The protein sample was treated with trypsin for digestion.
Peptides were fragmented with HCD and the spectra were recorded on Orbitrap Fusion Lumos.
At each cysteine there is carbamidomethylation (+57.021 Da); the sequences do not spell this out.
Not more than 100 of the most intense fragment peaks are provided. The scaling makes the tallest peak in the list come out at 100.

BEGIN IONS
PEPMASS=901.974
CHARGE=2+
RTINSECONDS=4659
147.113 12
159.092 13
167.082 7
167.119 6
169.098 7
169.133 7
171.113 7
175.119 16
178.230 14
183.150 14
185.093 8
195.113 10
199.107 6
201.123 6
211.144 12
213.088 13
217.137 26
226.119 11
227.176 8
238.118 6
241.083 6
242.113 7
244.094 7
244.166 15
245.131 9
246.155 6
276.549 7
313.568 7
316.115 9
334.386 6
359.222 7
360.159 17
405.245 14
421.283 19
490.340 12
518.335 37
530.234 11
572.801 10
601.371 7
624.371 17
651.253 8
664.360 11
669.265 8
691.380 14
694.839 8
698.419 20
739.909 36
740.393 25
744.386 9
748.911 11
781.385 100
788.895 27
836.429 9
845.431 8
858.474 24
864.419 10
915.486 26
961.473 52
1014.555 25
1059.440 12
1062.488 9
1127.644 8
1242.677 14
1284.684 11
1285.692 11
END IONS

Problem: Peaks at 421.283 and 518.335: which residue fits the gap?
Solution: With a residue mass of 97.053, proline (P) matches the gap of 97.052.

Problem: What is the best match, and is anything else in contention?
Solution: ILPPPLIPT[+79.9663]PPPDEAR
Conf.: good, 90%

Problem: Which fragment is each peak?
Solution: 175.119 = y1+, 246.155 = y2+, 781.385 = y7+, 1059.440 = y9+, 530.234 = y9++, 788.895 = y14++, 845.431 = y15++, 227.176 = b2+, 421.283 = b4+, 518.335 = b5+, 864.419 = y8-H3PO4+, 961.473 = y9-H3PO4+, 1284.684 = y12-H3PO4+, 691.380 = y13-H3PO4++, 739.909 = y14-H3PO4++, 836.429 = y15-H2O++, 490.340 = a5+, 167.119 = PP-CO internal, 183.150 = LP-CO internal, 185.093 = PD-CO internal, 195.113 = PP internal, 211.144 = LP internal, 213.088 = PD internal, 316.115 = DEA internal, 1285.692 = y12-H3PO4+ 13C

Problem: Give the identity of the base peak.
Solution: Peak at m/z 781.385, assigned y7+: the last 7 residues (PPPDEAR), charge 1+.

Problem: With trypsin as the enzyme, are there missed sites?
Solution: Zero missed sites.